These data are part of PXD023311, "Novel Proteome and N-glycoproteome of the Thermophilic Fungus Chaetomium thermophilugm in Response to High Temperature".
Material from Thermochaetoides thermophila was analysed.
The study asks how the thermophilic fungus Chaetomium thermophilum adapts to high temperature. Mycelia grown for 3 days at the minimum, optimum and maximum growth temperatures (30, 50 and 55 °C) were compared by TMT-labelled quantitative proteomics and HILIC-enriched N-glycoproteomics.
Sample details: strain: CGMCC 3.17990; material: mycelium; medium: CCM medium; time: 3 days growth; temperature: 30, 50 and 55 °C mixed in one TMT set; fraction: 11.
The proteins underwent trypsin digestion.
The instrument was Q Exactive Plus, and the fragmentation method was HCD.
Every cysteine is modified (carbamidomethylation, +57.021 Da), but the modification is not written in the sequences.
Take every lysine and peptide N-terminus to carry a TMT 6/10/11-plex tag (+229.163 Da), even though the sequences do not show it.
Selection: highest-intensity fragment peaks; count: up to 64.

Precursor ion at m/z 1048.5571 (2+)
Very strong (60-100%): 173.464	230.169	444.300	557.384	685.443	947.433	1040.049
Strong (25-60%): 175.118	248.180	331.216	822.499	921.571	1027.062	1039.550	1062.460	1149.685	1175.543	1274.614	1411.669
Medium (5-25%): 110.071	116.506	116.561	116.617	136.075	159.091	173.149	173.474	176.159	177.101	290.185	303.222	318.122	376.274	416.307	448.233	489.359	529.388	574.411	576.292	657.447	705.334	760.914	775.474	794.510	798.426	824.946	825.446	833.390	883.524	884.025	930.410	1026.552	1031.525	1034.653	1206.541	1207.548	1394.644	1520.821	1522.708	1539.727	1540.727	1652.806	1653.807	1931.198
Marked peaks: 110.071 [immonium H], 175.118 [y1], 230.169 [cleaved tag], 303.222 [a1], 318.122 [y2-17], 331.216 [b1], 416.307 [a2], 444.300 [b2], 448.233 [y3], 529.388 [a3], 557.384 [b3], 576.292 [y4], 657.447 [a4], 685.443 [b4], 705.334 [y5], 760.914 [b11^2], 794.510 [a5], 822.499 [b5], 824.946 [b12^2], 825.446 [b12^2+i], 833.390 [y6], 921.571 [b6], 930.410 [y7-17], 947.433 [y7], 1034.653 [b7], 1039.550 [parent-18^2], 1040.049 [parent-17^2], 1062.460 [y8], 1149.685 [b8], 1175.543 [y9], 1274.614 [y10], 1394.644 [y11-17], 1411.669 [y11], 1520.821 [b11], 1522.708 [y12-17], 1539.727 [y12], 1540.727 [y12+i], 1652.806 [y13], 1653.807 [y13+i]
Interpretation: TLLQHVLDNQEQICR
Conf.: almost certain
PTMs: only the fixed ones
Intensity explained: 75%
From protein: aldehyde dehydrogenase (NAD(+)) (CTHT_0012800, G0S195)
Neutral mass: 2095.100 Da
Order taken from the database: I13-C14